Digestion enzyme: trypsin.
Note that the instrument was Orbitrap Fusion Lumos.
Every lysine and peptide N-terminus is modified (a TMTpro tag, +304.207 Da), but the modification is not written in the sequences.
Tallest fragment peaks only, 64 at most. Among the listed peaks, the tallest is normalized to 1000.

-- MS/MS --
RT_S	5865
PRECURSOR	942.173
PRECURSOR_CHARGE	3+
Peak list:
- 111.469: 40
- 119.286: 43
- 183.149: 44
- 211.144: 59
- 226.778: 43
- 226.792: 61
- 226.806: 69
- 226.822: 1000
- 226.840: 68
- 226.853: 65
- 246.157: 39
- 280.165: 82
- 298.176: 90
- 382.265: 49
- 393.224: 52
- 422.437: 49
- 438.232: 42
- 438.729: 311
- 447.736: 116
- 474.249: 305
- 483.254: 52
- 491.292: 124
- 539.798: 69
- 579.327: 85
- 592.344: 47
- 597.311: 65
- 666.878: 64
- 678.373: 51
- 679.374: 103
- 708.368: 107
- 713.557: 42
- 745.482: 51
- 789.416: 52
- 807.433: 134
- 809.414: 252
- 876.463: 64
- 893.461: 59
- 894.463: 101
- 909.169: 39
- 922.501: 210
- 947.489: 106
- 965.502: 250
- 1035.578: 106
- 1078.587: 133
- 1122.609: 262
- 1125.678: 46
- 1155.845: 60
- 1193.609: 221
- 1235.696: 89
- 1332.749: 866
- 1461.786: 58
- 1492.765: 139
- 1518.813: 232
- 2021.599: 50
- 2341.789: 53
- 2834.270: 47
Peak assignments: internal PL-CO at 183.149, internal PL at 211.144, y2 at 246.157, internal PLS-H2O at 280.165, internal PLS at 298.176, y3 at 393.224, b1 at 491.292, y5 at 579.327, b2 at 592.344, y12++ at 666.878, b3 at 679.374, y6 at 708.368, b4-H2O at 789.416, b4 at 807.433, y7 at 809.414, b5-H2O at 876.463, b5 at 894.463, y8 at 922.501, b6-H2O at 947.489, b6 at 965.502, y9 at 1035.578, b7 at 1078.587, y10 at 1122.609, b8 at 1193.609, y11 at 1235.696, y12 at 1332.749, y13 at 1461.786, b11 at 1492.765, y14 at 1518.813
Assignment: WTSQSALDLGEPLSLITESVFAR (very strong)
Modified residues: only the fixed ones
Chemical formula: C121[13C]7H203N29[15N]2O40
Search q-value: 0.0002
Precursor neutral mass: 2823.497 Da
Order not fixed by the main ion series: S19-V20, A22-R23